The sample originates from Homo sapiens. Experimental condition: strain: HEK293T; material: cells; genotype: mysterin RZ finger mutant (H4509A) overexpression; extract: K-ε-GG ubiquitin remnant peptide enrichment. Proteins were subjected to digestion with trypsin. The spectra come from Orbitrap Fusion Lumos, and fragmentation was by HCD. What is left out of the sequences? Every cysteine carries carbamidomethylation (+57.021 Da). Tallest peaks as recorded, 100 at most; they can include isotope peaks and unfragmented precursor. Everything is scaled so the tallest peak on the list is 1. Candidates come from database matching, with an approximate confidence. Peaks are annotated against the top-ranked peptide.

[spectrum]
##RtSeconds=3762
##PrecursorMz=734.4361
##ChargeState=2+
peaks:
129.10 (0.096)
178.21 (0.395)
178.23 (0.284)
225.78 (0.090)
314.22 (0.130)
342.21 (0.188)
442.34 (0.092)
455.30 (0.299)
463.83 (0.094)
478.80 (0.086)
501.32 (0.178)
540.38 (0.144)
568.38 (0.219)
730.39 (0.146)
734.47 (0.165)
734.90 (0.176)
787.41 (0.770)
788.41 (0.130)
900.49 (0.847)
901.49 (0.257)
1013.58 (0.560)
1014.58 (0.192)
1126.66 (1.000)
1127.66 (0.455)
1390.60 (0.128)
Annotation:
501.32,y5+
730.39,y8+
787.41,y9+
900.49,y10+
1013.58,y11+
1126.66,y12+
342.21,b2+
455.30,b3+
568.38,b4+
314.22,a2+
540.38,a4+
788.41,y9+ isotope
901.49,y10+ isotope
1014.58,y11+ isotope
1127.66,y12+ isotope
Leading candidate: K[GG]VLIIGGGDGGVLR (high, 90%)
Mods: a diglycine remnant of ubiquitin on K1; Molecular formula: C64H114N20O19; Calculated monoisotopic mass: 1466.8569 Da; Cleavages seen: 6 of 13; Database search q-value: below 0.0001; From protein: Spermidine synthase (SRM, P19623); Protein positions: 96-109; Observed mass: 1466.858 Da; Order not fixed by the main ion series: K1-V2, G7-D9, G10-R14